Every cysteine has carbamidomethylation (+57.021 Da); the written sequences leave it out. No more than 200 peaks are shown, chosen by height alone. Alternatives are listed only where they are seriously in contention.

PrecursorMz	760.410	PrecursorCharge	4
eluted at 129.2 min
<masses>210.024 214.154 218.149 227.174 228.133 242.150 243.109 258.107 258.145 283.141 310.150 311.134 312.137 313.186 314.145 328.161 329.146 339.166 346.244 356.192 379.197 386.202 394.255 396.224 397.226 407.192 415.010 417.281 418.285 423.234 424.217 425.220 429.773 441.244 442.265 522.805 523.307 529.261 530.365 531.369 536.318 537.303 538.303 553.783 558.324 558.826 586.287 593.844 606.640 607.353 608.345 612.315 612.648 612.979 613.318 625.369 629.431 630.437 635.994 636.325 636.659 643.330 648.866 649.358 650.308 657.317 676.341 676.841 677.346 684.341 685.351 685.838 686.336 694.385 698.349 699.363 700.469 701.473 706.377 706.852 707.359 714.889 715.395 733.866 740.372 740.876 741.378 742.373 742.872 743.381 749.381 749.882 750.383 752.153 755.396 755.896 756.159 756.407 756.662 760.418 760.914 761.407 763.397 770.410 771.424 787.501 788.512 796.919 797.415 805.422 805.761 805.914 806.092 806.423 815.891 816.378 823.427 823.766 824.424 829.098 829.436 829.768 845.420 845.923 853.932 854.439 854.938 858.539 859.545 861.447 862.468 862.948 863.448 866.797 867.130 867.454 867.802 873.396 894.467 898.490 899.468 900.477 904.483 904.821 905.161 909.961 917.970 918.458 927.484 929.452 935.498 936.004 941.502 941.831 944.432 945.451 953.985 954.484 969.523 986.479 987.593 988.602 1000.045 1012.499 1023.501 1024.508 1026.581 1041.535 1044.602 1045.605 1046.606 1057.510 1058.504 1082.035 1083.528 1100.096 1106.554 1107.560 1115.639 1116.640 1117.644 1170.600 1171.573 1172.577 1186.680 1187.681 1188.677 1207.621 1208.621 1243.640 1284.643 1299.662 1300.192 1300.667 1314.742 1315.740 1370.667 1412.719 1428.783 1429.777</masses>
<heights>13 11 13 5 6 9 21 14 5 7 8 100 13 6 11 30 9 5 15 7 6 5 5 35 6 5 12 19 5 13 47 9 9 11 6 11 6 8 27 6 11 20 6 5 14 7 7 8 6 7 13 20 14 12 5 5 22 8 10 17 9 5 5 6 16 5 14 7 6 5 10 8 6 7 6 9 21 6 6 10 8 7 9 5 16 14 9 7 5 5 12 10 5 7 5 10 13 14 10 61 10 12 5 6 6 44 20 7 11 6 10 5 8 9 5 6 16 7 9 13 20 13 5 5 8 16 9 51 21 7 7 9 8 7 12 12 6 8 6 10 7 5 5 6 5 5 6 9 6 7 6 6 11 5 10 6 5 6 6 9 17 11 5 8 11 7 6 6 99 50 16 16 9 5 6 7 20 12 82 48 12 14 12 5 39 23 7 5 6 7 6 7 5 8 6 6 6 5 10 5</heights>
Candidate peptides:
1) QAQILASEAEKAEQINQAAGEASAVLAKAK: high
Formula: C129H220N38O46; Share of listed intensity explained: 70%; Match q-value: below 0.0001; Neutral mass: 3037.611 Da; Order taken from the database: Q1-Q3, S7-K11, A12-E13, A29-K30
Fragment assignments:
* 214.15 = int QI-CO
* 218.15 = y2
* 227.17 = int IL
* 228.13 = int IN
* 242.15 = int QI
* 243.11 = int NQ
* 258.11 = int EQ
* 258.15 = int EK
* 310.15 = b3-H2O
* 311.13 = b3-NH3
* 312.14 = b3-NH3 isotope
* 313.19 = int AQI
* 314.15 = int NQA
* 328.16 = b3
* 329.15 = int AEQ
* 346.24 = y3
* 356.19 = int QIN
* 394.26 = y8 2+
* 396.22 = y13 3+
* 417.28 = y4
* 418.29 = y4 isotope
* 423.23 = b4-H2O
* 424.22 = b4-NH3
* 425.22 = b4-NH3 isotope
* 429.77 = y9 2+
* 441.24 = b4
* 522.81 = y11 2+
* 523.31 = y11 2+ isotope
* 530.37 = y5
* 531.37 = y5 isotope
* 536.32 = b5-H2O
* 537.30 = b5-NH3
* 538.30 = b5-NH3 isotope
* 558.32 = y12 2+
* 558.83 = y12 2+ isotope
* 593.84 = y13 2+
* 607.35 = b6-H2O
* 608.35 = b6-NH3
* 612.32 = b12-NH3 2+
* 625.37 = b6
* 629.43 = y6
* 630.44 = y6 isotope
* 648.87 = y14-H2O 2+
* 649.36 = y14-NH3 2+
* 676.34 = b13-H2O 2+
* 676.84 = b13-H2O 2+ isotope
* 677.35 = b13-H2O 2+ 2nd isotope
* 685.35 = b13 2+
* 694.39 = b7-H2O
* 700.47 = y7
* 701.47 = y7 isotope
* 706.38 = y15-NH3 2+
* 714.89 = y15 2+
* 715.40 = y15 2+ isotope
* 740.37 = b14-H2O 2+
* 740.88 = b14-H2O 2+ isotope
* 741.38 = b14-H2O 2+ 2nd isotope
* 749.38 = b14 2+
* 749.88 = b14 2+ isotope
* 750.38 = b14 2+ 2nd isotope
* 755.90 = precursor-H2O 4+
* 756.16 = precursor-NH3 4+
* 756.41 = precursor-NH3 4+ isotope
* 756.66 = precursor-NH3 4+ 2nd isotope
* 771.42 = y16 2+
* 787.50 = y8
* 796.92 = b15-H2O 2+
* 797.42 = b15-NH3 2+
* 805.42 = y24 3+
* 805.76 = y24 3+ isotope
* 806.09 = y24 3+ 2nd isotope
* 806.42 = y24 3+ 3rd isotope
* 823.43 = b8-H2O
* 824.42 = b8-H2O isotope
* 829.10 = y25 3+
* 829.44 = y25 3+ isotope
* 829.77 = y25 3+ 2nd isotope
* 853.93 = b16-H2O 2+
* 854.44 = b16-NH3 2+
* 854.94 = b16-NH3 2+ isotope
* 858.54 = y9
* 859.55 = y9 isotope
* 862.95 = b16 2+
* 863.45 = b16 2+ isotope
* 866.80 = y26 3+
* 867.13 = y26 3+ isotope
* 894.47 = b9-H2O
* 904.48 = y27 3+
* 904.82 = y27 3+ isotope
* 905.16 = y27 3+ 2nd isotope
* 917.97 = b17-H2O 2+
* 918.46 = b17-NH3 2+
* 935.50 = y19 2+
* 936.00 = y19 2+ isotope
* 953.99 = b18-NH3 2+
* 954.48 = b18-NH3 2+ isotope
* 987.59 = y10
* 988.60 = y10 isotope
* 1023.50 = b10-H2O
* 1024.51 = b10-H2O isotope
* 1026.58 = y11-H2O
* 1044.60 = y11
* 1045.61 = y11 isotope
* 1046.61 = y11 2nd isotope
* 1082.04 = b21-H2O 2+
* 1115.64 = y12
* 1116.64 = y12 isotope
* 1117.64 = y12 2nd isotope
* 1186.68 = y13
* 1187.68 = y13 isotope
* 1188.68 = y13 2nd isotope
* 1207.62 = y24 2+
* 1314.74 = y14
* 1315.74 = y14 isotope
* 1428.78 = y15
* 1429.78 = y15 isotope

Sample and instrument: Species listed for the study: Homo sapiens and Mus musculus. Digestion protease: trypsin. Acquired on Q Exactive.